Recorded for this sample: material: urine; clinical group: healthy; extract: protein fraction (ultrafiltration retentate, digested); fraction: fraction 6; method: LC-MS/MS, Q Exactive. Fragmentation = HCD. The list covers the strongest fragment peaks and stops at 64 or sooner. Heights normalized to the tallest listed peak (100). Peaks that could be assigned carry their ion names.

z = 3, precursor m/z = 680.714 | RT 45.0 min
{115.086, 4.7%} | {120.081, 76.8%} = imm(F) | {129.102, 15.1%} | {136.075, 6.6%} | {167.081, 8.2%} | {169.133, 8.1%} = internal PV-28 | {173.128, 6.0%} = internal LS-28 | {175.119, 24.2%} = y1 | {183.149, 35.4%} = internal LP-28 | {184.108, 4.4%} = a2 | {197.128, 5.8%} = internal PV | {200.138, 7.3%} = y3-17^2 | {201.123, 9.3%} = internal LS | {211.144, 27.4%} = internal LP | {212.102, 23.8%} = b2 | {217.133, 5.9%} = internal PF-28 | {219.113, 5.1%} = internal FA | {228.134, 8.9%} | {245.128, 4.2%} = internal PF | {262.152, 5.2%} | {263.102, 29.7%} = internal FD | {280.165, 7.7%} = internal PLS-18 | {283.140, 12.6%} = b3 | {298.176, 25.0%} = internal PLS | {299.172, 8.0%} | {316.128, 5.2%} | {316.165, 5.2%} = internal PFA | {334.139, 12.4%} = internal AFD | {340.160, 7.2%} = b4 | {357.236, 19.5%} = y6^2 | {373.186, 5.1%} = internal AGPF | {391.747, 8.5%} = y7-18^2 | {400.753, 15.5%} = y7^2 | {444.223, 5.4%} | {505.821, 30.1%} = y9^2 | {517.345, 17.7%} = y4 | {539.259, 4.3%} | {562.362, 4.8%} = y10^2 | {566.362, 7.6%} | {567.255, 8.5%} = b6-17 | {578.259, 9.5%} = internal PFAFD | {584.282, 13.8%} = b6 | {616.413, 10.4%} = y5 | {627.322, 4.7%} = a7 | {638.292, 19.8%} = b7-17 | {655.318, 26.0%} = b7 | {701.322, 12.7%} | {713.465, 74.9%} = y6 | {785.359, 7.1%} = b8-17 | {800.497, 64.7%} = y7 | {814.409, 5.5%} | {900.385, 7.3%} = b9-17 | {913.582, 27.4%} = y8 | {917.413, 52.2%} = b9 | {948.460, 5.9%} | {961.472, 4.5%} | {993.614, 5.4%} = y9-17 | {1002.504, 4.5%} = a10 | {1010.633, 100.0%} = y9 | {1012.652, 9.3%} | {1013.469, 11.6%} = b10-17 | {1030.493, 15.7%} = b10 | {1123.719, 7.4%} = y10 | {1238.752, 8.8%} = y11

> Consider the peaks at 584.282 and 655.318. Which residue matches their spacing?
Subtraction gives 71.036, which matches the residue mass of alanine (A) (71.037).

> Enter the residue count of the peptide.
The peptide has 19 residues.

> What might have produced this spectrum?
- PNAGPFAFDLPLSPVTIKR | 0.99

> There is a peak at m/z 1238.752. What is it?
m/z 1238.752 is identified as y11, representing the last 11 residues (DLPLSPVTIKR), charge 1+.

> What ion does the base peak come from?
The peak at m/z 1010.633 comes from y9, that is, the last 9 residues (PLSPVTIKR), charge 1+.

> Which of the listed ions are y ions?
y1, y4, y5, y6, y7, y8, y9, y10 and y11.